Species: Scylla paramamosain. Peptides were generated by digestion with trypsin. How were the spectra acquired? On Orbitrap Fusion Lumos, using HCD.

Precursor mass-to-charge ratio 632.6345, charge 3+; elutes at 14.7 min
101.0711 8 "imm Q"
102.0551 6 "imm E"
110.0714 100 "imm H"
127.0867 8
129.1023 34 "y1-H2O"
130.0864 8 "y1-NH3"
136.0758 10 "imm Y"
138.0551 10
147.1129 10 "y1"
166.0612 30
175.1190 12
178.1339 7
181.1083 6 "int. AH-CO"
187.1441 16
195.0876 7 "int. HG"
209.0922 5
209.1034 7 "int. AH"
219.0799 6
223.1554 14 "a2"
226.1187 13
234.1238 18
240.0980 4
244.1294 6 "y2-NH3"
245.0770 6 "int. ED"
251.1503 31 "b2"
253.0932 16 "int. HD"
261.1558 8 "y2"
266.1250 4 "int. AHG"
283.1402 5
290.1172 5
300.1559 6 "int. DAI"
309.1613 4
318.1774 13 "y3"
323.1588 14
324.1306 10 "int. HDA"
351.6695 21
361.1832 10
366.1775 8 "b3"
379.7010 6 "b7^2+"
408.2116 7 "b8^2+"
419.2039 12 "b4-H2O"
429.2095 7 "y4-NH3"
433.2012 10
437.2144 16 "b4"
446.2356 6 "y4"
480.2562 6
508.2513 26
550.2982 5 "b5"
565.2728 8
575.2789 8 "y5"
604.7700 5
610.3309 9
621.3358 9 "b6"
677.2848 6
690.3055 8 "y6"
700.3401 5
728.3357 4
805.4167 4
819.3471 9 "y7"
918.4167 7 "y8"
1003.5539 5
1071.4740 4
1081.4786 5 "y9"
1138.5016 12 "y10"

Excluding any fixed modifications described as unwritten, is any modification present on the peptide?
Nope.

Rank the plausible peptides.
#1 IHDAIAHGYVEDEQGNK - very high, 99%

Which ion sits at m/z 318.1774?
m/z 318.1774 is due to y3, that is, the last 3 residues (GNK), charge 1+.

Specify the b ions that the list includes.
b2, b3, b4, b5, b6, b7 and b8.